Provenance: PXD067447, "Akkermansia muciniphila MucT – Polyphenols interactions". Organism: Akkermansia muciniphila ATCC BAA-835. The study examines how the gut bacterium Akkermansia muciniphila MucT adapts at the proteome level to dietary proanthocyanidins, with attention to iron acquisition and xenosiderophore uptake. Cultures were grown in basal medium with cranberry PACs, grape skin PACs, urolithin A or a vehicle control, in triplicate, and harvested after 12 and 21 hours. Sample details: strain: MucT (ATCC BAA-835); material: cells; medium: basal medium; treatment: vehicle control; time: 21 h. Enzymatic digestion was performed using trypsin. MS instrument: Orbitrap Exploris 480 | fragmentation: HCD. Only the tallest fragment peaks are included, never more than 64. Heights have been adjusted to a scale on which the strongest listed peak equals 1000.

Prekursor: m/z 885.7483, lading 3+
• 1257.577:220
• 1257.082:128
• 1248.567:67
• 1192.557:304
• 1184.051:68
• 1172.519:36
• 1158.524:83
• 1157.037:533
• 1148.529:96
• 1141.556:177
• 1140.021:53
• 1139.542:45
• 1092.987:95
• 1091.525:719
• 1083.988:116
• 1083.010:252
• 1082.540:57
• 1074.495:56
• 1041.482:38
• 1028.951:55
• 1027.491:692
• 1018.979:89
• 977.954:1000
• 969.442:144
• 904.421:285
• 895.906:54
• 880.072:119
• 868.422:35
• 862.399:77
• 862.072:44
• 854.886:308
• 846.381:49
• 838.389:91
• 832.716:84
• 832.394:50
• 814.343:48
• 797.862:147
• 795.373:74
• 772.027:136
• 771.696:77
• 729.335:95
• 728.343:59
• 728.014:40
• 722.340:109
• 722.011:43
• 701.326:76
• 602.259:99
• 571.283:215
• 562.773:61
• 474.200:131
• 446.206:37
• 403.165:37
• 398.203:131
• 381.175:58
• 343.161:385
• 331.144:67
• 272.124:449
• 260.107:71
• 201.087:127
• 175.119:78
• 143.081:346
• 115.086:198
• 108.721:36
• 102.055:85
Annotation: Imm-E (102.055), a2 (115.086), b2 (143.081), y1 (175.119), int AE (201.087), int MQ (260.107), b3 (272.124), int AMQ (331.144), b4 (343.161), int AEAM (403.165), a5 (446.206), b5 (474.200), y10-NH3²⁺ (562.773), y10²⁺ (571.283), b6 (602.259), b7 (701.326), y13²⁺ (729.335), y21³⁺ (795.373), y14²⁺ (797.862), y22³⁺ (838.389), y15²⁺ (854.886), y23³⁺ (862.072), y23³⁺ iso1 (862.399), precursor-NH3³⁺ (880.072), y16-NH3²⁺ (895.906), y16²⁺ (904.421), y17-NH3²⁺ (969.442), y17²⁺ (977.954), y18-NH3²⁺ (1018.979), y18²⁺ (1027.491), y19-NH3²⁺ (1083.010), y19²⁺ (1091.525), y10 (1141.556), y20-NH3²⁺ (1148.529), y20²⁺ (1157.037), y21-NH3²⁺ (1184.051), y21²⁺ (1192.557), y22-NH3²⁺ (1248.567), y22²⁺ (1257.082), y22²⁺ iso1 (1257.577)
Best match: AAEAMQVFVNHNSDQGPNGHGYRR
Match confidence: 0.99
Also possible: nothing close
Molecular formula: C111H167N39O36S
Monoisotopic mass: 2654.2157 Da
Precursor error: +2.8 ppm
Explained intensity: 84%
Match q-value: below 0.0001
Species: Akkermansia muciniphila
Stretches of unproven order: N12-D14, Q15-R23